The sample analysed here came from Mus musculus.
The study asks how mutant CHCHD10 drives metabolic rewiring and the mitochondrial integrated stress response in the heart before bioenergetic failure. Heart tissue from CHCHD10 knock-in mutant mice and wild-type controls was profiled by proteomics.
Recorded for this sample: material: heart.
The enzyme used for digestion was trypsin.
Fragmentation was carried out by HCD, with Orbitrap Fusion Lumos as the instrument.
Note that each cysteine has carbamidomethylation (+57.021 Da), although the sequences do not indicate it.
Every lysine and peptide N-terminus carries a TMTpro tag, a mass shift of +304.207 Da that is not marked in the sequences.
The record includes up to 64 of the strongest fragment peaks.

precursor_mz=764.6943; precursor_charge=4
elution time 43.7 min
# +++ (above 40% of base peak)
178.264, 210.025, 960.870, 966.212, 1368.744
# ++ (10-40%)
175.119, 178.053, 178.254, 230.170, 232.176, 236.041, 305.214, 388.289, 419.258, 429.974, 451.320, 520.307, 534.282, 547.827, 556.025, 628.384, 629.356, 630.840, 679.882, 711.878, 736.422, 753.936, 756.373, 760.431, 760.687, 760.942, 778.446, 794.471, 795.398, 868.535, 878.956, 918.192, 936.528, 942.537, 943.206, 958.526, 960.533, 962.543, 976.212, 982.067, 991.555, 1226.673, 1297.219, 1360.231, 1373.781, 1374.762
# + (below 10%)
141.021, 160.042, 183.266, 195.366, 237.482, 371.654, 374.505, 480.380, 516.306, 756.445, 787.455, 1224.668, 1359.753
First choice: NDAGKYTLTVENNSGKK, strong, 90%
PTMs: only the fixed ones
Elemental formula: C109[13C]28H227N27[15N]8O41
Intensity explained: 17%
Bonds covered: 8 of 16
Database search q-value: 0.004
Source protein: Titin (Ttn, A2ASS6)
Taxon: Mus musculus
Precursor neutral mass: 3054.748 Da
Stretches of unproven order: A3-K5, T9-E11, N12-K16
Explained peaks: 451.32 -> y1; 628.38 -> y6 2+; 419.26 -> b1; 534.28 -> b2; 547.83 -> b5 2+; 629.36 -> b6 2+; 679.88 -> b7 2+; 736.42 -> b8 2+; 760.43 -> precursor-NH3 4+; 305.21 -> tag ion; 760.69 -> precursor-NH3 4+ 13C; 760.94 -> precursor-NH3 4+ 13C2